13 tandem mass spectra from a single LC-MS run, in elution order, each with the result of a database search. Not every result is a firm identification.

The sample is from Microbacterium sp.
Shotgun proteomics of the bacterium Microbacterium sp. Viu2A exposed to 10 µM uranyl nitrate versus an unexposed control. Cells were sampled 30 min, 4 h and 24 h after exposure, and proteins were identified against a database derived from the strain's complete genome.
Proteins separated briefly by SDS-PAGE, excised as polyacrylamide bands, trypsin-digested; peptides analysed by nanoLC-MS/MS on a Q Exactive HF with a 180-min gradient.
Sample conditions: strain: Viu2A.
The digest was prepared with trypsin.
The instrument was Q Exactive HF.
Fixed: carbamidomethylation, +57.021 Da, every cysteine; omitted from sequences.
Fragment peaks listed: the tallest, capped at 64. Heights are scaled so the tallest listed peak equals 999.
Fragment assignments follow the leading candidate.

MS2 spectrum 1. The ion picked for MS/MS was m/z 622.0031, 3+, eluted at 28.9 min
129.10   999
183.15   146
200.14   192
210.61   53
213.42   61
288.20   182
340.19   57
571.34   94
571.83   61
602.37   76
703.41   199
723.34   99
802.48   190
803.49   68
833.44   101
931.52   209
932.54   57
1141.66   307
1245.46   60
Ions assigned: 288.20 y2; 602.37 y5; 703.41 y6; 802.48 y7; 931.52 y8; 1141.66 y10; 571.34 y10++; 200.14 b2; 723.34 b6; 340.19 internal PIE
Ranking:
* AKEEQHPIEVTGKELR, probability 90%
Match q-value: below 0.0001

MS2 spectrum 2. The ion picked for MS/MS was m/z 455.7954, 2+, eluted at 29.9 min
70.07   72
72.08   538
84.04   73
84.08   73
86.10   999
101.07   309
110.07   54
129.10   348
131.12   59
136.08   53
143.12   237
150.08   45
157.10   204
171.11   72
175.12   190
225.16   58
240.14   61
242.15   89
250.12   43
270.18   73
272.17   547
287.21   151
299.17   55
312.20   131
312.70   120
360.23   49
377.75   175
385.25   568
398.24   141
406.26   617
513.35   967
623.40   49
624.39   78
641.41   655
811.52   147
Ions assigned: 175.12 y1; 272.17 y2; 385.25 y3; 513.35 y4; 641.41 y5; 377.75 y6++; 811.52 y7; 406.26 y7++; 157.10 b2; 270.18 b3; 398.24 b4; 624.39 y5-NH3; 312.70 y5-NH3++; 360.23 b7-NH3++; 129.10 a2; 143.12 internal GL-CO; 171.11 internal GL; 242.15 internal LQ; 299.17 internal GLQ; 70.07 P immonium; 72.08 V immonium; 84.04 Q-NH3 immonium; 84.08 K-NH3 immonium; 86.10 L/I immonium; 101.07 Q immonium
Ranking:
* VGLQKLPR, probability 99%
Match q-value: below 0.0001

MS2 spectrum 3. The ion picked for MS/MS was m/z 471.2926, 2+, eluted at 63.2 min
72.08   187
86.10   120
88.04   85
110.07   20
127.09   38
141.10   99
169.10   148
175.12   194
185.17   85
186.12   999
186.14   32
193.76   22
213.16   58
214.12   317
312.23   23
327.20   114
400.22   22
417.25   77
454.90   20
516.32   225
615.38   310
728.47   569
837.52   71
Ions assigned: 175.12 y1; 417.25 y3; 516.32 y4; 615.38 y5; 728.47 y6; 214.12 b2; 327.20 b3; 400.22 y3-NH3; 186.12 a2; 185.17 internal VL-CO; 213.16 internal VL; 312.23 internal VLV; 72.08 V immonium; 86.10 L/I immonium
Ranking:
* NVLVVIER, probability 99%
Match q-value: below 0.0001

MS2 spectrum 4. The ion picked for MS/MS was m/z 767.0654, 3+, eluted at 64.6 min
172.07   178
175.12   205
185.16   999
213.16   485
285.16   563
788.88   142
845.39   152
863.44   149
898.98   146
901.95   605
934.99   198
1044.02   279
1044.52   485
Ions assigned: 175.12 y1; 845.39 y14++; 901.95 y15++; 1044.02 y18++; 213.16 b2; 185.16 a2; 172.07 internal NG; 285.16 internal NGI; 1044.52 y18++ isotope
Ranking:
* LVNGILNEDTLATYHEQGRR, probability 60%

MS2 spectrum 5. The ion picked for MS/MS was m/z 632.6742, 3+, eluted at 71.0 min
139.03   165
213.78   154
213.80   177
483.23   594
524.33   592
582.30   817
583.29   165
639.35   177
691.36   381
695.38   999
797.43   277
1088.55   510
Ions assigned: 524.33 y4; 797.43 y7; 1088.55 y10; 483.23 b4; 582.30 b5; 695.38 b6
Ranking:
* RNPDVIIGSFSADHVIR, probability 90%
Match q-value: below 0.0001

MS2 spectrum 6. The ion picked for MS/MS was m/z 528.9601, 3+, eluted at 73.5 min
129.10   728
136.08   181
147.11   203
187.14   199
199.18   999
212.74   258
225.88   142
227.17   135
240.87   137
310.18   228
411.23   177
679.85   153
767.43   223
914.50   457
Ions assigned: 147.11 y1; 310.18 y2; 411.23 y3; 767.43 y7; 914.50 y8; 679.85 y13++; 227.17 b2; 129.10 y1-H2O; 199.18 a2; 136.08 Y immonium
Ranking:
* LLGDGSKFGVSITYK, probability 90%
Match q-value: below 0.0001

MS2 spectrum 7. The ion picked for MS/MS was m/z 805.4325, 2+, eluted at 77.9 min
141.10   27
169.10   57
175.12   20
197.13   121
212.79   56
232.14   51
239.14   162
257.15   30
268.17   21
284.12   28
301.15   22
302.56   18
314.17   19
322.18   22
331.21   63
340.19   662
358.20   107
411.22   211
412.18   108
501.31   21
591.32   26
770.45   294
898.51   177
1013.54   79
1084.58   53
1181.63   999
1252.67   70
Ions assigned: 175.12 y1; 232.14 y2; 331.21 y3; 501.31 y5; 770.45 y8; 898.51 y9; 1013.54 y10; 1084.58 y11; 1181.63 y12; 591.32 y12++; 1252.67 y13; 257.15 b2; 358.20 b3; 239.14 b2-H2O; 340.19 b3-H2O; 411.22 b4-H2O; 141.10 internal AP-CO; 169.10 internal AP; 284.12 internal PAD; 412.18 internal PADQ
Ranking:
* [+42.0106]-TLTAPADQPATAVVGR, probability 99%
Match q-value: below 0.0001

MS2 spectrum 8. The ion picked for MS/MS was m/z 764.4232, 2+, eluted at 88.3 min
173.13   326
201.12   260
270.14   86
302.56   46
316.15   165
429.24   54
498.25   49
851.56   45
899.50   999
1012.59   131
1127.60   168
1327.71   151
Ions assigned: 899.50 y9; 1012.59 y10; 1127.60 y11; 1327.71 y13; 201.12 b2; 429.24 y4-NH3; 270.14 b3-H2O; 498.25 b5-H2O; 173.13 a2; 316.15 internal SLD
Ranking:
* TVSLDIPAGVETGLR, probability 90%
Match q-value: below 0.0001

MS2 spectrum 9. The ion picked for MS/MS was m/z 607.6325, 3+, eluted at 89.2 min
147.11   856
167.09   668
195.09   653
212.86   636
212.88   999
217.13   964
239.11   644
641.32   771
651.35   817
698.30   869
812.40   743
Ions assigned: 147.11 y1; 651.35 y5; 239.11 b2; 698.30 b6
Ranking:
* THMRGDLPFDPFM[+15.9949]IK, probability 90%
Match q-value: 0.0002

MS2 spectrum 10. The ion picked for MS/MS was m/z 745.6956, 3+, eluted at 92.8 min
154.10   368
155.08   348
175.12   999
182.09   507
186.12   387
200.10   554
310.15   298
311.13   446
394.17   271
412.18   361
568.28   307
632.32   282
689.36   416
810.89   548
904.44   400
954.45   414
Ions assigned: 175.12 y1; 568.28 y4; 632.32 y10++; 810.89 y13++; 954.45 y15++; 200.10 b2; 182.09 b2-H2O; 310.15 b3-H2O; 311.13 b3-NH3; 412.18 b4-NH3
Ranking:
* QAQTWEDLPAEIRETYER, probability 90%
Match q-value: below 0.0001

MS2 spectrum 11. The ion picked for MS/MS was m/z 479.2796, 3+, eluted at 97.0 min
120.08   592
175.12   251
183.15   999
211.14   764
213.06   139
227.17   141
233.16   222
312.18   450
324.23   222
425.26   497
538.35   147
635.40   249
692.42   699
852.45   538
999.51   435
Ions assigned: 175.12 y1; 312.18 y2; 425.26 y3; 538.35 y4; 635.40 y5; 692.42 y6; 852.45 y7; 999.51 y8; 211.14 b2; 324.23 b3; 183.15 a2; 227.17 internal IL; 120.08 F immonium
Ranking:
* IPILFCGPLLHR, probability 99%
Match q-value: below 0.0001

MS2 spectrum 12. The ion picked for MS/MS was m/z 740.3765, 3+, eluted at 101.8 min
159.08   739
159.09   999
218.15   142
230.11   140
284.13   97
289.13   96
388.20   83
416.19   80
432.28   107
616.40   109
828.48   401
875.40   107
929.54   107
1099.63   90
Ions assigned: 218.15 y2; 432.28 y4; 616.40 y6; 828.48 y8; 929.54 y9; 1099.63 y11; 159.08 b2; 230.11 b3; 416.19 b4; 388.20 a4; 284.13 internal PDA; 159.09 W immonium
Ranking:
* TGAWFGFSHEGITPDAITLAK, probability 90%
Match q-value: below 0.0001

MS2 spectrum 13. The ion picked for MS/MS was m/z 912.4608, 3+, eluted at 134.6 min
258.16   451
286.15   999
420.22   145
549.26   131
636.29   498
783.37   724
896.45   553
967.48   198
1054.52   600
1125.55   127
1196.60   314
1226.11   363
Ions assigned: 420.22 y4; 549.26 y5; 636.29 y6; 783.37 y7; 896.45 y8; 967.48 y9; 1054.52 y10; 1125.55 y11; 1196.60 y12; 286.15 b2; 258.16 a2
Ranking:
* VWLNEIIERDGVDAASALFSESTGR, probability 90%
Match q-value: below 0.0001